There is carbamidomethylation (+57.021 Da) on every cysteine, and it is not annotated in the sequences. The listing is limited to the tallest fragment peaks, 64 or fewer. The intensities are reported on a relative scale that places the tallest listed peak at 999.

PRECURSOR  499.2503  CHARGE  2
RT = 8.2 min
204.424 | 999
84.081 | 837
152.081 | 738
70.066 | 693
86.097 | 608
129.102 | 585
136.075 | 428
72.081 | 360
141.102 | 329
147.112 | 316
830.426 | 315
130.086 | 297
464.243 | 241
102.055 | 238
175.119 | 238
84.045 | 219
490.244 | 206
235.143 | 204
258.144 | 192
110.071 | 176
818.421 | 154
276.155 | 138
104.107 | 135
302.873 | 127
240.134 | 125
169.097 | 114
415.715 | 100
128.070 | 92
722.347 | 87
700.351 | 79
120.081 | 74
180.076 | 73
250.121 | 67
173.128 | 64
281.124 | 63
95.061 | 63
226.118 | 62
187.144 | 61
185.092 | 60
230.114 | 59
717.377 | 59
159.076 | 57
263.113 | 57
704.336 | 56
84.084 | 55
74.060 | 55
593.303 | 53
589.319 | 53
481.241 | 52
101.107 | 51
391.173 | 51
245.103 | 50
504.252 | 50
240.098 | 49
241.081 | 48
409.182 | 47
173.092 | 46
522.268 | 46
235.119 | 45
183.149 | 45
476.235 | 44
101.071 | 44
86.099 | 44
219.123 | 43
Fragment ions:
* 84.081 = imm K-NH3
* 152.081 = a1+
* 86.097 = imm L/I
* 129.102 = y1-H2O+
* 147.112 = y1+
* 130.086 = y1-NH3+
* 102.055 = imm E
* 84.045 = imm E-H2O
* 490.244 = prec-H2O++
* 258.144 = y2-H2O+
* 110.071 = imm H
* 818.421 = y7+
* 276.155 = y2+
* 722.347 = b6+
* 700.351 = y6-NH3+
* 180.076 = b1+
* 281.124 = b2+
* 717.377 = y6+
* 263.113 = b2-H2O+
* 704.336 = b6-H2O+
* 74.060 = imm T
* 593.303 = b5+
* 589.319 = y5+
* 101.107 = imm K
* 391.173 = b3-H2O+
* 504.252 = b4-H2O+
* 409.182 = b3+
* 522.268 = b4+
* 476.235 = y4+
* 101.071 = imm Q
Candidate: (+42.01)-HTQLAEEK (prob. 0.85)
Cleavages seen: 7 of 7 | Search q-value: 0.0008 | Species: Mus musculus | Measured neutral mass: 996.486 Da | Stretches of unproven order: none

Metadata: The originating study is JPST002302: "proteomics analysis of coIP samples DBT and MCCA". Source species: Mus musculus. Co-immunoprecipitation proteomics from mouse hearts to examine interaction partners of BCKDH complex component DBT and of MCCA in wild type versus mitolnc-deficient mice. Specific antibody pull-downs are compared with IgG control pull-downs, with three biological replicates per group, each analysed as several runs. Protease: trypsin. MS instrument: Q Exactive | fragmentation: HCD.